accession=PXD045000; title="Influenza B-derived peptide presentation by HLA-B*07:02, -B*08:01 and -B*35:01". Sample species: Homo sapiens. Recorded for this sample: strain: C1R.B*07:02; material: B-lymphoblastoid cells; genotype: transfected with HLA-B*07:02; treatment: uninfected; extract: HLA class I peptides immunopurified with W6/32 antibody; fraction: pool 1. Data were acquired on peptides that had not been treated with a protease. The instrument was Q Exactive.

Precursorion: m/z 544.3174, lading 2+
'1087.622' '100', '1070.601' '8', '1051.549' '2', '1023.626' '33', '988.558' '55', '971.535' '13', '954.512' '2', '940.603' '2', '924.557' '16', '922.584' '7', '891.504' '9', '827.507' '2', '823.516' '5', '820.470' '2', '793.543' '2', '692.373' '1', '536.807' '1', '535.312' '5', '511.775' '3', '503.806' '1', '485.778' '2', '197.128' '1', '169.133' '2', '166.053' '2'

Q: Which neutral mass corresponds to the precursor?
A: The neutral mass is 1086.620 Da, from (m/z − 1.00728) × 2.

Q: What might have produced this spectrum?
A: VPAKRKLEM(+15.99)
Assignment confidence: very high

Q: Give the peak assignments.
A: [(1087.62, "precursor"), (988.56, "y8"), (924.56, "y8-64"), (971.54, "y8-17"), (891.50, "y7"), (922.58, "b8"), (535.31, "precursor-18^2"), (485.78, "y8-18^2"), (827.51, "y7-64"), (820.47, "y6"), (793.54, "b7"), (166.05, "y1"), (169.13, "a2"), (197.13, "b2"), (692.37, "y5")]

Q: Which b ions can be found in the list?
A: b2, b7 and b8.

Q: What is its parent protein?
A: Protein AATF (AATF, Q9NY61), residues 337 to 345.